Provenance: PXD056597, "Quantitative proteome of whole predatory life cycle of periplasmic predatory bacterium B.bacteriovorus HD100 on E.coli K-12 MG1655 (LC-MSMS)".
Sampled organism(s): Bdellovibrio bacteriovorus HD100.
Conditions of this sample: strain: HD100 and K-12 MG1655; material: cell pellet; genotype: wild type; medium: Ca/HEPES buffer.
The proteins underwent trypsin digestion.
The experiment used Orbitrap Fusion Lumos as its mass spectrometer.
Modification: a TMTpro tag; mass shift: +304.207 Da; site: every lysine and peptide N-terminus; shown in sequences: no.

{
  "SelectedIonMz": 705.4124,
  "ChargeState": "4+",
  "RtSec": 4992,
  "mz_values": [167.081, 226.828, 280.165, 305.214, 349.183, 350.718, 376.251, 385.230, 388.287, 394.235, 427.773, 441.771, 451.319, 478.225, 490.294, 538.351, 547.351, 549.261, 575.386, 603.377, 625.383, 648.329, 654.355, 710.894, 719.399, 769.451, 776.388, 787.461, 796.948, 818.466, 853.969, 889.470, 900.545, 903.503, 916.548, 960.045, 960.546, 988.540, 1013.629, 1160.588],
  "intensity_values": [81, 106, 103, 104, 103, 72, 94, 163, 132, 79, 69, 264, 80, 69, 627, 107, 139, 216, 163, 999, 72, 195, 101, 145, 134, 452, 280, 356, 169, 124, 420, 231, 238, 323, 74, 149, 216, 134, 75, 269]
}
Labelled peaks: 349.183 -> y3 +SSR; 478.225 -> y4 +E; 549.261 -> y5 +A; 648.329 -> y6 +V; 776.388 -> y7 +Q; 889.470 -> y8 +I; 988.540 -> y9 +V; 1160.588 -> y11 +GD; 796.948 -> y12 2+ +K; 853.969 -> y13 2+ +N; 903.503 -> y14 2+ +V; 960.045 -> y15 2+ +L; 376.251 -> b1 +A; 490.294 -> b2 +N; 603.377 -> b3 +I; 787.461 -> b5 +PS; 900.545 -> b6 +I; 1013.629 -> b7 +L; 769.451 -> b5-H2O; 575.386 -> a3; 547.351 -> internal NK; 719.399 -> internal NKGD; 305.214 -> tag ion; 960.546 -> y15 2+ 13C
Match: ANIPSILVNKGDVIQVAESSR
Confidence: 0.99
Could also be: none
Modified residues: only the fixed ones | Calculated mass: 2817.6209 Da | Protein: Small ribosomal subunit protein uS4A (rpsD1, Q6MJ35) | Residues: 132-152 | Taxon: Bdellovibrio bacteriovorus | Observed mass: 2817.620 Da | Order taken from the database: P4-S5, G11-D12, S19-R21